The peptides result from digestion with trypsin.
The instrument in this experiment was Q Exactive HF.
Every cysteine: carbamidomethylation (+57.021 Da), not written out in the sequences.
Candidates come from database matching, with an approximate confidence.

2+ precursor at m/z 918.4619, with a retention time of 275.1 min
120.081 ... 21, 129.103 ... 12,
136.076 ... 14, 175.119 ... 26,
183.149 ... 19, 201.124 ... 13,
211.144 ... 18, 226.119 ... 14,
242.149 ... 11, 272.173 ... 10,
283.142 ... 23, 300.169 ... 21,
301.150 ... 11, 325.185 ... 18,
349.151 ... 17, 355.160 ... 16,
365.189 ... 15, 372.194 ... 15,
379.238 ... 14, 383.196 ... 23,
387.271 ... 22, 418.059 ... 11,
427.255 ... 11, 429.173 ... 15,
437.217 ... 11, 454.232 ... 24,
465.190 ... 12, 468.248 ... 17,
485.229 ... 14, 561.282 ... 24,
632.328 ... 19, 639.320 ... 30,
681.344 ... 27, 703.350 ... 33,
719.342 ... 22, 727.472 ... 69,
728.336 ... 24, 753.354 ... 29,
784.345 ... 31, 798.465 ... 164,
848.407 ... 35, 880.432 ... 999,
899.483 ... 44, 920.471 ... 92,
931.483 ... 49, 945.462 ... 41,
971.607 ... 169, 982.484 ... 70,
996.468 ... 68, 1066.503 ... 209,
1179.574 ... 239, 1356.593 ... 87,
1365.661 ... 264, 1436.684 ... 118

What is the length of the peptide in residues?
Residues: 16.

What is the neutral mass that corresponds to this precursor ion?
It is 1834.909 Da, since (m/z − 1.00728) × 2 gives that value.

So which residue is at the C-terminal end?
It is arginine (R).

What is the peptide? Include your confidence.
QATVAWLADPQAFFDR (almost certain)

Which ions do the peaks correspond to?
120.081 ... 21 [imm(F)], 129.103 ... 12 [n/a],
136.076 ... 14 [n/a], 175.119 ... 26 [y1+],
183.149 ... 19 [n/a], 201.124 ... 13 [int. TV],
211.144 ... 18 [n/a], 226.119 ... 14 [int. PQ],
242.149 ... 11 [n/a], 272.173 ... 10 [n/a],
283.142 ... 23 [b3-H2O+], 300.169 ... 21 [int. WL],
301.150 ... 11 [b3+], 325.185 ... 18 [n/a],
349.151 ... 17 [n/a], 355.160 ... 16 [n/a],
365.189 ... 15 [n/a], 372.194 ... 15 [n/a],
379.238 ... 14 [n/a], 383.196 ... 23 [b4-NH3+],
387.271 ... 22 [n/a], 418.059 ... 11 [n/a],
427.255 ... 11 [n/a], 429.173 ... 15 [n/a],
437.217 ... 11 [y3+], 454.232 ... 24 [b5-NH3+],
465.190 ... 12 [n/a], 468.248 ... 17 [n/a],
485.229 ... 14 [n/a], 561.282 ... 24 [n/a],
632.328 ... 19 [n/a], 639.320 ... 30 [b6-H2O+],
681.344 ... 27 [n/a], 703.350 ... 33 [n/a],
719.342 ... 22 [n/a], 727.472 ... 69 [n/a],
728.336 ... 24 [n/a], 753.354 ... 29 [n/a],
784.345 ... 31 [n/a], 798.465 ... 164 [n/a],
848.407 ... 35 [n/a], 880.432 ... 999 [y7+],
899.483 ... 44 [n/a], 920.471 ... 92 [n/a],
931.483 ... 49 [n/a], 945.462 ... 41 [n/a],
971.607 ... 169 [n/a], 982.484 ... 70 [n/a],
996.468 ... 68 [n/a], 1066.503 ... 209 [y9+],
1179.574 ... 239 [y10+], 1356.593 ... 87 [n/a],
1365.661 ... 264 [y11+], 1436.684 ... 118 [y12+]

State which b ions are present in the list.
b3.

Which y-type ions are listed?
y1, y3, y7, y9, y10, y11 and y12.